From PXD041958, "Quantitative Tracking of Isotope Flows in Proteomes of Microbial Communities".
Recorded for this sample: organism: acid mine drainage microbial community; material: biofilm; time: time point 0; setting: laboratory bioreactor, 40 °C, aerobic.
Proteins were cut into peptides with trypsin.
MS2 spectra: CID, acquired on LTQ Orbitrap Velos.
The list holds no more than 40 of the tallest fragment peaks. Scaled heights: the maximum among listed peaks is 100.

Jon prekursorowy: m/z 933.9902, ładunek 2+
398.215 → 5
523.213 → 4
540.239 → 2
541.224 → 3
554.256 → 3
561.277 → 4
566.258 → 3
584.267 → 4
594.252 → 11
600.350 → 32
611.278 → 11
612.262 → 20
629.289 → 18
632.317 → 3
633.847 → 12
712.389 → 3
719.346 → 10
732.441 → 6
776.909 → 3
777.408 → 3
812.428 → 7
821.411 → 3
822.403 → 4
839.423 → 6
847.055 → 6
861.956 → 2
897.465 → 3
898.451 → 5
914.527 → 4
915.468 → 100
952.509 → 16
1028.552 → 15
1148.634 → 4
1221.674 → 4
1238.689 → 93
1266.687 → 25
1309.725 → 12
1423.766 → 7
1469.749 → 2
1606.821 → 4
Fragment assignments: 915.468 -> y8+; 1238.689 -> y11+; 612.262 -> b7-NH3+; 629.289 -> b7+; 952.509 -> b10+; 1028.552 -> y9+; 1309.725 -> y12+; 611.278 -> b7-H2O+; 719.346 -> y6+; 1423.766 -> y13+; 812.428 -> y15++; 839.423 -> b9+; 398.215 -> y3+; 561.277 -> y4+; 1148.634 -> b12+; 1606.821 -> b16+; 822.403 -> b9-NH3+; 897.465 -> y8-H2O+; 541.224 -> b6-NH3+; 777.408 -> y14++ M+1; 776.909 -> y14++; 712.389 -> y13++; 821.411 -> b9-H2O+; 632.317 -> y5+; 861.956 -> y16++; 540.239 -> b6-H2O+
Possible sequences:
1. GSVAENAPIIPVSAYHNK [firm, 99%]
Molecular formula: C83H131N23O26 | Calculated mass: 1865.9636 Da | Intensity explained: 75% | Bond coverage: 13 of 17 | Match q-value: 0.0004 | Order not fixed by the main ion series: G1-S2, P8-I9, P11-V12, N17-K18